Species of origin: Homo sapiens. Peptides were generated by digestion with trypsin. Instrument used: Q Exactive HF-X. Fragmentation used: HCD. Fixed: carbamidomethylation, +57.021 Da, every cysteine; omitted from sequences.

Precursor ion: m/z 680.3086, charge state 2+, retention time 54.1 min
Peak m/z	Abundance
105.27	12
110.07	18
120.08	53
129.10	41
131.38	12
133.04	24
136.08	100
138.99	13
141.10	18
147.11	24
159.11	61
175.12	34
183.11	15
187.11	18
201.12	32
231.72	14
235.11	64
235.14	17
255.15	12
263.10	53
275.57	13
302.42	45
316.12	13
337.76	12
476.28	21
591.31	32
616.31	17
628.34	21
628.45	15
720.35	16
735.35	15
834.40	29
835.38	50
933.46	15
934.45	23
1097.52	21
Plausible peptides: {"DFYVDEN(+0.98)TTVR": "99%"}
Molecular formula: C59H86N14O23
Theoretical neutral mass: 1358.5990 Da
Cleavages seen: 7 of 10
Species: Homo sapiens
Order not shown by the fragments: D1-F2, T8-V10
Assigned peaks:
- 175.12: y1 +R
- 476.28: y4 +TTV
- 591.31: y5 +N(+0.98)
- 720.35: y6 +E
- 835.38: y7 +D
- 934.45: y8 +V
- 1097.52: y9 +Y
- 263.10: b2 +DF
- 235.11: a2
- 183.11: int. TV-H2O
- 201.12: int. TV
- 120.08: F immonium
- 136.08: Y immonium